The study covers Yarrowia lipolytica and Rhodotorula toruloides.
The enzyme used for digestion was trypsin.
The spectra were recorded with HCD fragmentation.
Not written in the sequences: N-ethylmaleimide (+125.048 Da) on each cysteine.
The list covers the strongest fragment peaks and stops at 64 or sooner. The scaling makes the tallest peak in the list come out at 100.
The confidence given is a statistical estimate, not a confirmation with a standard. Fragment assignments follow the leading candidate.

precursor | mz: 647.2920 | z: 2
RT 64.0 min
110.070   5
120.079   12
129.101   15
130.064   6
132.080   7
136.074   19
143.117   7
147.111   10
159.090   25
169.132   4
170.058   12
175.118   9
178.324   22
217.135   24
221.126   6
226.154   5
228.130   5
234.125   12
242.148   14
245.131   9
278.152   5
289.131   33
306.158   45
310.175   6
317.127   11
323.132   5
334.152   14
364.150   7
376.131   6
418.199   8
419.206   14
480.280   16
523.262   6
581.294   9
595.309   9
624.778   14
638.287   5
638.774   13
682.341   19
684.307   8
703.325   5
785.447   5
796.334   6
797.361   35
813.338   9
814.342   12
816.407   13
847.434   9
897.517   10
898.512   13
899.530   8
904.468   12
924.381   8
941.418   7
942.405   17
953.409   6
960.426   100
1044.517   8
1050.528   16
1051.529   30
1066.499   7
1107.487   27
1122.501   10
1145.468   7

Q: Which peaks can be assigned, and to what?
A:
immonium F	120.079
y1-H2O	129.101
immonium Y	136.074
y1	147.111
immonium W	159.090
a2	306.158
y2	310.175
b2	334.152
y4	480.280
y5	595.309
precursor-H2O²⁺	638.287
precursor-NH3²⁺	638.774
y6	682.341
y7	797.361
y8-H2O	942.405
y8	960.426
y9	1107.487

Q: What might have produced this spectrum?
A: WFYDSDGLYK
Match probability: 99%

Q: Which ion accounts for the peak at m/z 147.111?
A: The ion observed at m/z 147.111 is y1. It represents the last residue (K), charge 1+.

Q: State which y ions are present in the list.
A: y1, y2, y4, y5, y6, y7, y8 and y9.

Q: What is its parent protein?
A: RING-type E3 ubiquitin transferase (FGENESH: predicted gene_4.125, A0A0K3CC63, Rhodotorula toruloides), residues 305 to 314 (shared; other genes: 2).